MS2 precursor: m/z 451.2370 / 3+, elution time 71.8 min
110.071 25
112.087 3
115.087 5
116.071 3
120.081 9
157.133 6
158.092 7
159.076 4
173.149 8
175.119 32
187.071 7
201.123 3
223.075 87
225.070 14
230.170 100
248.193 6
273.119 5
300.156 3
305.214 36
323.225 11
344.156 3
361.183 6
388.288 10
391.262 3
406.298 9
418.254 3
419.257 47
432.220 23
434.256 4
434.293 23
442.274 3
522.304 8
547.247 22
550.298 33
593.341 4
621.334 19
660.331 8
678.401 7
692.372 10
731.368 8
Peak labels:
y(1) 175.119
y(3) 361.183
y(4) 432.220
y(5) 547.247
y(6) 660.331
y(7) 731.368
b(1) 419.257
b(2) 550.298
b(3) 621.334
b(4) 692.372
y(1)-NH3 158.092
y(2)-NH3 273.119
y(3)-NH3 344.156
a(1) 391.262
a(2) 522.304
a(3) 593.341
internal ALD 300.156
R-NH3 immonium 112.087
whole tag 305.214
Sequences that fit:
#1 (+304.21)-NMAALDAADR | 99%
Chemical formula: C49[13C]7H95N15[15N]2O19S; Monoisotopic mass: 1350.6886 Da; Error: +0.4 ppm; Explained intensity: 45%; Protein: CDP-diacylglycerol--inositol 3-phosphatidyltransferase (CDIPT, O14735); Protein's organism: Homo sapiens; Observed mass: 1350.689 Da; Stretches of unproven order: A8-D9

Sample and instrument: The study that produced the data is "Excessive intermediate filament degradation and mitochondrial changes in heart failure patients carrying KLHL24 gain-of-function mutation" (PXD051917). This sample is of Homo sapiens origin. Cleaved with trypsin. The mass spectrometer used was Orbitrap Exploris 480, with HCD as the fragmentation method.